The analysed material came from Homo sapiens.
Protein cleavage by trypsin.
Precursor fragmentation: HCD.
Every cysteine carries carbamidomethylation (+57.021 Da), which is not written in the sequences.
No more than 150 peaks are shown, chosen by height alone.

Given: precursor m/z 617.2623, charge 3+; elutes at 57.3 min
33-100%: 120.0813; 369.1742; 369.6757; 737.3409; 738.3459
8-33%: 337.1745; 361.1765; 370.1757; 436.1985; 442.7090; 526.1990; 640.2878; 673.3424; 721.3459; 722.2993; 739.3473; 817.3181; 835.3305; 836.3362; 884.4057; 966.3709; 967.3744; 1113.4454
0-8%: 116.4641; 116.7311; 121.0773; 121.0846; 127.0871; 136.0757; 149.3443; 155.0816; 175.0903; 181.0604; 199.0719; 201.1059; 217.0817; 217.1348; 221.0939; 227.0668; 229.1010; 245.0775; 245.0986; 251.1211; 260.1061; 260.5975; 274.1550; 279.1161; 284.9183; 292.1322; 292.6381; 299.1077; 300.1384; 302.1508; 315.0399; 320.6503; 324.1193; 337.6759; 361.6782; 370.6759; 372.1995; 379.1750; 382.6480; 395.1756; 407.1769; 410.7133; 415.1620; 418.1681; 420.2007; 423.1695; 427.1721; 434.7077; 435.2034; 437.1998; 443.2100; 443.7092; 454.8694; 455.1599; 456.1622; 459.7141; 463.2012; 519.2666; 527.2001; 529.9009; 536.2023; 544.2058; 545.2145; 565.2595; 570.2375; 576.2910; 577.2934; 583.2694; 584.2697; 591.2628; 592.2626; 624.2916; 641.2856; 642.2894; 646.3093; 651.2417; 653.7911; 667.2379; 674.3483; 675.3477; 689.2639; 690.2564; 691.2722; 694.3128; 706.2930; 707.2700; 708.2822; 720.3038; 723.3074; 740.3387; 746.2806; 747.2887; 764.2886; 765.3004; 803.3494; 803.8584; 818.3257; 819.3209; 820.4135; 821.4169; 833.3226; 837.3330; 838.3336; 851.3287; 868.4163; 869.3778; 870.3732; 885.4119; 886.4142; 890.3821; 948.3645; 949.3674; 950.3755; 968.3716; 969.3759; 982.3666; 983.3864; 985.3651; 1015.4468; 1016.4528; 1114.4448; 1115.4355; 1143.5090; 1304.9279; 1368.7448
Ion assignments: y3+ 379.1750; y4+ 436.1985; y5+ 583.2694; y5++ 292.1322; y6+ 640.2878; y6++ 320.6503; y7+ 737.3409; y7++ 369.1742; y8+ 884.4057; y8++ 442.7090; y9+ 1015.4468; y11+ 1143.5090; y12++ 653.7911; y15++ 803.3494; b2+ 245.0775; b5+ 544.2058; b6+ 707.2700; b7+ 764.2886; b8+ 835.3305; b9+ 966.3709; b10+ 1113.4454; y4-CH4SO+ 372.1995; y5-CH4SO+ 519.2666; y6-CH4SO+ 576.2910; y7-CH4SO+ 673.3424; y7-CH4SO++ 337.1745; y8-CH4SO+ 820.4135; b2-H2O+ 227.0668; b3-H2O+ 324.1193; b4-H2O+ 455.1599; b5-H2O+ 526.1990; b6-H2O+ 689.2639; b7-H2O+ 746.2806; b8-H2O+ 817.3181; b9-H2O+ 948.3645; a2+ 217.0817; internal PG-CO 127.0871; internal PG 155.0816; internal PM-CO 201.1059; internal YG 221.0939; internal PM 229.1010; internal MF-CO 251.1211; internal GAM 260.1061; internal MF 279.1161; internal PMA 300.1384; internal FPG 302.1508; internal GAMF 407.1769; internal DPMA 415.1620; internal MAYG 423.1695; internal PMAY 463.2012; internal PMAYGA 591.2628; F immonium 120.0813; Y immonium 136.0757; F immonium 13C 121.0846; y7-CH4SO++ 13C 337.6759; y7++ 13C 369.6757; y7++ 13C2 370.1757; y7++ 13C3 370.6759; y4+ 13C 437.1998; y8++ 13C 443.2100; y8++ 13C2 443.7092; b4-H2O+ 13C 456.1622; b5-H2O+ 13C 527.2001; b5+ 13C 545.2145; y6-CH4SO+ 13C 577.2934; y5+ 13C 584.2697; internal PMAYGA 13C 592.2626; y6+ 13C 641.2856; y6+ 13C2 642.2894; y7-CH4SO+ 13C 674.3483; y7-CH4SO+ 13C2 675.3477; y7+ 13C 738.3459; y7+ 13C2 739.3473; b7-H2O+ 13C 747.2887; y15++ 13C 803.8584; b8-H2O+ 13C 818.3257; y8-CH4SO+ 13C 821.4169; b8+ 13C 836.3362; b8+ 13C2 837.3330; b8+ 13C3 838.3336; y8+ 13C 885.4119; y8+ 13C2 886.4142; b9-H2O+ 13C 949.3674; b9-H2O+ 13C2 950.3755; b9+ 13C 967.3744; b9+ 13C2 968.3716; b9+ 13C3 969.3759; y9+ 13C 1016.4528; b10+ 13C 1114.4448
Putative peptide: EDPMAYGAMFPGFGGM(+15.99)R
ID confidence: firm, 99%
Other contenders: none found
Modifications: oxidation on M16; Molecular formula: C81H116N20O24S3; Monoisotopic mass: 1848.7633 Da; Error: +0.9 ppm; Cleavages seen: 11 of 16; Taxon: Homo sapiens; Precursor neutral mass: 1848.765 Da